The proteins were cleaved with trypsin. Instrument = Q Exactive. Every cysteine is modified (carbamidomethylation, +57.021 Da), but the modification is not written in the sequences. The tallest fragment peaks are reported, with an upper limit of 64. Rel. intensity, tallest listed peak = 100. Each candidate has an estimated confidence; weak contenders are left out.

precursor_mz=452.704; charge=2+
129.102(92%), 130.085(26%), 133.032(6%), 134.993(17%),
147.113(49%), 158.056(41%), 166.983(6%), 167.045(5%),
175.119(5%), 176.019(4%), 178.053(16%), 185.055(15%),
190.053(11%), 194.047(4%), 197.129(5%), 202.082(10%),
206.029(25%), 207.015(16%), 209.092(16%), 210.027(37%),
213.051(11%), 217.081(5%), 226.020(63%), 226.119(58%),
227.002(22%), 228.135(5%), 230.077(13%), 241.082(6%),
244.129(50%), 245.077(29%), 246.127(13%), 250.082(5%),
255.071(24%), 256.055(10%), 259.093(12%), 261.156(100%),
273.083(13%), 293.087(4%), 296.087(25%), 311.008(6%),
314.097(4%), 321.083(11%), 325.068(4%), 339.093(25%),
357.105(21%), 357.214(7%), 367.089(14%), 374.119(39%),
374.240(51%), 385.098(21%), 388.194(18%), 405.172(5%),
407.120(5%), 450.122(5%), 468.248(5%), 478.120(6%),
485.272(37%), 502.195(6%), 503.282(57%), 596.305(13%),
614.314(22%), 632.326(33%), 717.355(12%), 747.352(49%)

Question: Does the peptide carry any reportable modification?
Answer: Yes, the peptide carries carbamylation on the N-terminus.

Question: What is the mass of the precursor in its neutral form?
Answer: Result 903.393 Da; calc: (m/z − 1.00728) × 2.

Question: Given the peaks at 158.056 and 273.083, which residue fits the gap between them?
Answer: Difference 115.027, in line with aspartate (D) (residue mass 115.027).

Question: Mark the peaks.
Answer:
y1 147.113
y2 261.156
y3 374.240
y4 503.282
y5 632.326
y6 747.352
b1 158.056
b2 273.083
y1-H2O 129.102
y1-NH3 130.085
y2-NH3 244.129
y3-NH3 357.214
y4-H2O 485.272
y5-H2O 614.314
b2-H2O 255.071
b2-NH3 256.055
b3-NH3 385.098
internal DE-CO 217.081
internal LN 228.135
internal EE-H2O 241.082
internal DE 245.077
internal EE 259.093
internal DEE 374.119

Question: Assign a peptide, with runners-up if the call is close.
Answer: [Carbamyl]-NDEELNK
Reliability: fairly confident

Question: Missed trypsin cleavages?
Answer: No missed cleavages.

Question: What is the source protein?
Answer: Histone H2A type 1-A (H2AC1, Q96QV6), residues 90 to 96; it is shared, with other genes numbering 12.